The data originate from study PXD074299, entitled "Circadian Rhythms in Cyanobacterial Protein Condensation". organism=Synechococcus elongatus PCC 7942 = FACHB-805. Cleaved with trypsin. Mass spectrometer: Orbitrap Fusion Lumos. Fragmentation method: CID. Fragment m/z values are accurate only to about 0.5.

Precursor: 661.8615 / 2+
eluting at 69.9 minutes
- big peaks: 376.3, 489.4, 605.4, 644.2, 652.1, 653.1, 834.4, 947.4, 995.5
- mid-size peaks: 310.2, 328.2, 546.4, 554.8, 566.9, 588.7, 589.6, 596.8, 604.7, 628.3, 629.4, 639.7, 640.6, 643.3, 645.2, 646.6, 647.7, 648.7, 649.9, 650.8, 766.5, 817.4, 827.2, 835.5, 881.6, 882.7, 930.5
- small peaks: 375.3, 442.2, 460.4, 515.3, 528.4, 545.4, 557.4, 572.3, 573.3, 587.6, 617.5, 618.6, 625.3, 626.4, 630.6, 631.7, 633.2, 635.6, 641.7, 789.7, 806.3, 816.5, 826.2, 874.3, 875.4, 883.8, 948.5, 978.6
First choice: [Acetyl]-ATINDNYLK[TMT6plex]
Reliability: confident
Mods: acetylation on the N-terminus and a TMT 6/10/11-plex tag on K9
Formula: C56[13C]4H96N13[15N]O19
Mass error: +0.3 ppm
Matched intensity: 52%
Cleavages seen: 7 of 8
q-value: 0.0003
Annotation:
m/z 310.2: b3-H2O
m/z 328.2: b3
m/z 376.3: y1
m/z 442.2: b4
m/z 489.4: y2
m/z 554.8: y7^2
m/z 557.4: b5
m/z 605.4: y8^2
m/z 766.5: y4
m/z 806.3: a7
m/z 816.5: b7-H2O
m/z 817.4: b7-NH3
m/z 834.4: b7
m/z 835.5: b7 iso1
m/z 881.6: y5
m/z 882.7: y5 iso1
m/z 930.5: b8-NH3
m/z 947.4: b8
m/z 948.5: b8 iso1
m/z 978.6: y6-NH3
m/z 995.5: y6